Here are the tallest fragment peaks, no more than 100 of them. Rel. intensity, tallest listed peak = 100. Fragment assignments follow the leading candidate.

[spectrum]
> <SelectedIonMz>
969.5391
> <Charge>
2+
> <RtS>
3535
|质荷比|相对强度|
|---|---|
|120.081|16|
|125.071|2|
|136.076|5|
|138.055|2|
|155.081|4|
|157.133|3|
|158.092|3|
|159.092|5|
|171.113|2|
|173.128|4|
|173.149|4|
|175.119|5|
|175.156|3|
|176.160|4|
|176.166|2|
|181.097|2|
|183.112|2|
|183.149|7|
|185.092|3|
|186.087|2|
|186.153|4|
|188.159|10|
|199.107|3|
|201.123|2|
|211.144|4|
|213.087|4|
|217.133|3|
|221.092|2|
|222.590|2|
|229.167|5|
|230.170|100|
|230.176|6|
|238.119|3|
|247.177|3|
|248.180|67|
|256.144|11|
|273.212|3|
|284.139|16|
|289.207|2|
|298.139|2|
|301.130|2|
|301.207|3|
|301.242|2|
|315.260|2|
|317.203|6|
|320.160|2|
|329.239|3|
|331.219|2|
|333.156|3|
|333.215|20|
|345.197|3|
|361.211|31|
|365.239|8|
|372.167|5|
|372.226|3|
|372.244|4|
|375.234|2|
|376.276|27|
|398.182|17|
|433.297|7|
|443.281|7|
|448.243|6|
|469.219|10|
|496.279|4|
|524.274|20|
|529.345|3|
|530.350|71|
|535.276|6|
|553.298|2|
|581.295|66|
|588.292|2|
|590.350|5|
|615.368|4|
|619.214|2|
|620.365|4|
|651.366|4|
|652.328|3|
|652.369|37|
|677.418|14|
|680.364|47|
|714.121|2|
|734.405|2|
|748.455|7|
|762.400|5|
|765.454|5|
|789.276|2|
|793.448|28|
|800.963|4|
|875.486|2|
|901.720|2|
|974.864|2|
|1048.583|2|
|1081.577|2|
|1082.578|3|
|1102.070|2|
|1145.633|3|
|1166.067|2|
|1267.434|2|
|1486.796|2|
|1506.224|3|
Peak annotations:
120.081,immonium F
136.076,immonium Y
155.081,int PG
158.092,int NA-CO
159.092,immonium W
183.149,int LP-CO
186.087,int NA
211.144,int LP
221.092,int YG
230.170,intact tag
256.144,int PW-CO
284.139,int PW
301.130,int WN
320.160,int YGV
333.156,int NAF
333.215,a1
361.211,b1
372.167,int WNA
376.276,y1
398.182,int PWN
433.297,y2
469.219,int PWNA
496.279,a2
524.274,b2
530.350,y3
553.298,a3
581.295,b3
652.369,a4
677.418,y4
680.364,b4
748.455,y5
765.454,a5
793.448,b5
1048.583,y7
1145.633,y8
Candidate: (tmt)-MYGVLPWNAFPGK(tmt)
Match confidence: secure, 99%
Other candidates: n/a
Modified residues: a TMT 6/10/11-plex tag on the N-terminus and a TMT 6/10/11-plex tag on K13
Error: -0.1 ppm
Share of listed intensity explained: 68%
Backbone bonds with an ion: 11 of 12

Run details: Organism(s): Rattus norvegicus. Recorded for this sample: material: whole brain. Digested with trypsin. Instrument: Orbitrap Fusion; fragmentation: HCD.